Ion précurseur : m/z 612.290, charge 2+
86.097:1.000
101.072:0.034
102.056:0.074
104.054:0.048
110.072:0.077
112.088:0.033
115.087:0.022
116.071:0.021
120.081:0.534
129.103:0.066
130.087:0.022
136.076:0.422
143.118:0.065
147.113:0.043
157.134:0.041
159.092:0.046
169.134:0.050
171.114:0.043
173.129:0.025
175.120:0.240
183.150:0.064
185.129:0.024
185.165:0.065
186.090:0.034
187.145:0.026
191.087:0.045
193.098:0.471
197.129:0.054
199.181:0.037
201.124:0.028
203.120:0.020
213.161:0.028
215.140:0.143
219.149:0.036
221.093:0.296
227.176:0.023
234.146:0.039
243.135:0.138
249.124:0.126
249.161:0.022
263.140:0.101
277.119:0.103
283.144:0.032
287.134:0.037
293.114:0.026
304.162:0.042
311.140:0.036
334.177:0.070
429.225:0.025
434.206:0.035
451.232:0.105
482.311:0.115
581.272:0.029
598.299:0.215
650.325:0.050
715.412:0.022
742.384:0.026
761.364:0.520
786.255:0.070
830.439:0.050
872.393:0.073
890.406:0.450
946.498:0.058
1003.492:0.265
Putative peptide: GYLEYFFER
Probability: 0.99
Modified residues: none
Calculated monoisotopic mass: 1222.5659 Da
Protein match: Haloacetate dehalogenase H-1 (dehH1, A0ABY3YU56)
Position in protein: 169-177
Protein's organism: Streptomyces rimosus
Stretches of unproven order: G1-Y2
Peak labels: 86.10 is imm(L/I), 102.06 is imm(E), 112.09 is imm(R-NH3), 120.08 is imm(F), 136.08 is imm(Y), 175.12 is y1+, 193.10 is a2+, 215.14 is LE-CO internal, 221.09 is b2+, 243.14 is LE internal, 249.12 is FE-CO internal, 277.12 is FE internal, 283.14 is YF-CO internal, 287.13 is y2-NH3+, 293.11 is EY internal, 304.16 is y2+, 311.14 is YF internal, 334.18 is b3+, 434.21 is y3-NH3+, 451.23 is y3+, 581.27 is y4-NH3+, 598.30 is y4+, 761.36 is y5+, 872.39 is y6-H2O+, 890.41 is y6+, 1003.49 is y7+

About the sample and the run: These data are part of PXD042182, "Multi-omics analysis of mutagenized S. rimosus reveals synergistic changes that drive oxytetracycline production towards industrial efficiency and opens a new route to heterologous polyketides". This one is from Streptomyces rimosus subsp. rimosus. Experimental condition: material: cells. Proteins were subjected to digestion with trypsin. MS instrument: Q Exactive HF. Processing: isotope clusters collapsed and converted to charge 1; other peaks left as measured.